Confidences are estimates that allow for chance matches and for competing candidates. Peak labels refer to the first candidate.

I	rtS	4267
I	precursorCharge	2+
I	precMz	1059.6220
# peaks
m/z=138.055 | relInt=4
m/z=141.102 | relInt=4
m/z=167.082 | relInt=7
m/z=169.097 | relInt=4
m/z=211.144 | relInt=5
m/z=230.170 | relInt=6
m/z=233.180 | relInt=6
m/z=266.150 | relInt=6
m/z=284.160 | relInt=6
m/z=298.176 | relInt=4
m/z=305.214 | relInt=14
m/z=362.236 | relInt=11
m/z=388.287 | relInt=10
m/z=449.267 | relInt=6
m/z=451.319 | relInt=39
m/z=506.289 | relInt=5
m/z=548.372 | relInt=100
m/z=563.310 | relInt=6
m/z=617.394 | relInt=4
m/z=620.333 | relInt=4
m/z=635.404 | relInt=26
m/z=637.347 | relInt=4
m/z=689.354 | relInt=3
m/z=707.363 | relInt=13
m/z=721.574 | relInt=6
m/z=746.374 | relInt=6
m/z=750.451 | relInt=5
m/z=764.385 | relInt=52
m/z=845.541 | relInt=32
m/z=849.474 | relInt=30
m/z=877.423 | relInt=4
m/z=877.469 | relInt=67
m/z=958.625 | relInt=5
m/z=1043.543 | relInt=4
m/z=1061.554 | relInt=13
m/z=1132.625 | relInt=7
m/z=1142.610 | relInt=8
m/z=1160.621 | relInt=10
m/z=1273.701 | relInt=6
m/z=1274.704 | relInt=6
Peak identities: y2 = 548.37, b8 = 877.47, b7 = 764.39, y1 = 451.32, y5 = 845.54, a8 = 849.47, y3 = 635.40, tag ion = 305.21, b6 = 707.36, b10 = 1061.55, b1 = 362.24, b11 = 1160.62, b11-H2O = 1142.61, a11 = 1132.63, b2 = 449.27, b12+i = 1274.70, b12 = 1273.70, internal-PSV = 284.16, internal-PSV-H2O = 266.15, b7-H2O = 746.37, b4 = 563.31, y6 = 958.63, internal-LP = 211.14, b3 = 506.29, b5 = 620.33, y3-H2O = 617.39, b10-H2O = 1043.54, internal-LPS = 298.18, b6-H2O = 689.35
Putative IDs:
1) [+304.2071]-GSGGGSGLPSVLPLSPK[+304.2071], 0.99
Formula: C82[13C]14H162N20[15N]4O28; Monoisotopic mass: 2117.2341 Da; Mass error: -2.2 ppm; Share of listed intensity explained: 89%; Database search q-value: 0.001; Organism: Rattus norvegicus

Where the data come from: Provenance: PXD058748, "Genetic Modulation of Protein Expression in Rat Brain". The sample was taken from Rattus norvegicus. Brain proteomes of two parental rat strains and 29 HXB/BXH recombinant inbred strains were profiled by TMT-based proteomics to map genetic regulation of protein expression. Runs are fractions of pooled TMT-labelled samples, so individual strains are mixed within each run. Sample details: material: whole brain. Digestion protease: trypsin. Instrument = Orbitrap Fusion; fragmentation = HCD.